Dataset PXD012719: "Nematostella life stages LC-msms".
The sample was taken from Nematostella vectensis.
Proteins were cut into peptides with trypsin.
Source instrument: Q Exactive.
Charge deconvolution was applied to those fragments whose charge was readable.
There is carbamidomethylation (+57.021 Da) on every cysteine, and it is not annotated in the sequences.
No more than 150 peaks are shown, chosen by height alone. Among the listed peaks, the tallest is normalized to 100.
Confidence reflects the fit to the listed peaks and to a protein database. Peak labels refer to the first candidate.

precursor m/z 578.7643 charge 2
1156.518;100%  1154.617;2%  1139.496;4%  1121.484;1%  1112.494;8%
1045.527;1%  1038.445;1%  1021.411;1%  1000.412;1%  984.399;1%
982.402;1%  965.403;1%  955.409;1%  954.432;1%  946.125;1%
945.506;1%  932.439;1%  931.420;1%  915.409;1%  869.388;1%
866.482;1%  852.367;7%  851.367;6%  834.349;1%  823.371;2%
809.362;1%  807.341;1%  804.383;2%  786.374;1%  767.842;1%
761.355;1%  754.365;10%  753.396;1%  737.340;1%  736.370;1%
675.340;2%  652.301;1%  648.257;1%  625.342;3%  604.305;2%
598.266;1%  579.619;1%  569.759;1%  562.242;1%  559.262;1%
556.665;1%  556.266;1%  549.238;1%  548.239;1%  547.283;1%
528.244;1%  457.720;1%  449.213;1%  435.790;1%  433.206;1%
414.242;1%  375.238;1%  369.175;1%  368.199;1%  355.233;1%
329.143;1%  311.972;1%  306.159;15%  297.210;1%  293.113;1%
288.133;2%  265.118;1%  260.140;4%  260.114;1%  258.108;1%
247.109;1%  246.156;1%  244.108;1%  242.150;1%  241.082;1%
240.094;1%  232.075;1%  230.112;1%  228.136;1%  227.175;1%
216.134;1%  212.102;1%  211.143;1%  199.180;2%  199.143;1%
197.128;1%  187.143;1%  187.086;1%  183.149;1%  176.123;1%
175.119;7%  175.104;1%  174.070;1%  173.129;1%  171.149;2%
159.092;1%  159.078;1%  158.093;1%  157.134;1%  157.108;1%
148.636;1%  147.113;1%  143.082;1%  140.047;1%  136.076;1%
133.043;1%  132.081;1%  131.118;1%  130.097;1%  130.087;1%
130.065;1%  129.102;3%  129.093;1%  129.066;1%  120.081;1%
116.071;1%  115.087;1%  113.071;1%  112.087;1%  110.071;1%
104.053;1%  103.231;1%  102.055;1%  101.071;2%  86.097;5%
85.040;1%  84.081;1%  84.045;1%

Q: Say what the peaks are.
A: y1 +R = 175.119; y2 +M = 306.159; y4 +YE = 598.266; y5 +R = 754.365; y6 +D = 869.388; y7^2+ +W = 528.244; b2 +TW = 288.133; b4 +DR = 559.262; b6 +YE = 851.367; b7 +M = 982.402; y1-H2O = 157.108; y1-NH3 = 158.093; y5-NH3 = 737.340; y5-NH3^2+ = 369.175; y6-NH3 = 852.367; y7-NH3 = 1038.445; b6-NH3 = 834.349; a2 = 260.140; a6 = 823.371; precursor-H2O^2+ = 569.759; precursor = 1156.518; RYE internal = 449.213; Imm-E-H2O = 84.045; Imm-E = 102.055; Imm-M = 104.053; Imm-R-NH3 = 112.087; Imm-Y = 136.076; Imm-W = 159.092; y1 13C = 176.123

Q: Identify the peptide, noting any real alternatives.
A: TWDRYEMR
Chance of being right: 0.99

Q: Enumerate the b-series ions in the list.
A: b2, b4, b6 and b7.

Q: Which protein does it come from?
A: Small ribosomal subunit protein uS10 (NEMVEDRAFT_v1g188999, A7SES9), residues 76 to 83.

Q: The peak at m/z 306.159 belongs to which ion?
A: The peak at m/z 306.159 is y2: the last 2 residues (MR), charge 1+.